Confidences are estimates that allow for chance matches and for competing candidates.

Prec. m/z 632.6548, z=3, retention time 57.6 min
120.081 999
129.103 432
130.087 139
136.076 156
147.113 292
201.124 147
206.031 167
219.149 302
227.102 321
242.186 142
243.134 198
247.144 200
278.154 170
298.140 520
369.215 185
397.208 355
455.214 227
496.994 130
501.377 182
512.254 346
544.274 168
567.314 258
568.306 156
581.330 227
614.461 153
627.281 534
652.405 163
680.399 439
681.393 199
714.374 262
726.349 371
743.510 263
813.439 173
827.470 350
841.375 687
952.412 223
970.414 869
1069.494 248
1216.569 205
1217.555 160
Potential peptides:
1) LGIPEAVFVEDVDSFMK (prob. 99%)
Calculated monoisotopic mass: 1894.9387 Da | Protein match: Prefoldin subunit 3 (VBP1, P61758) | Location: 23-39 | Precursor neutral mass: 1894.943 Da
Annotation: 120.081 = imm(F), 970.414 = y8+, 841.375 = y7+, 627.281 = y5+, 298.140 = PEA internal, 680.399 = b7+, 129.103 = y1-H2O+, 726.349 = y6+, 397.208 = GIPE internal, 827.470 = b8+, 512.254 = y4+, 227.102 = PE internal, 219.149 = VF-CO internal, 147.113 = y1+, 1069.494 = y9+, 581.330 = b6+, 952.412 = y8-H2O+, 1216.569 = y10+, 247.144 = VF internal, 278.154 = y2+, 544.274 = PEAVF internal, 652.405 = a7+, 130.087 = y1-NH3+

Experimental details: The sample is from Homo sapiens. Fragmentation was carried out by HCD.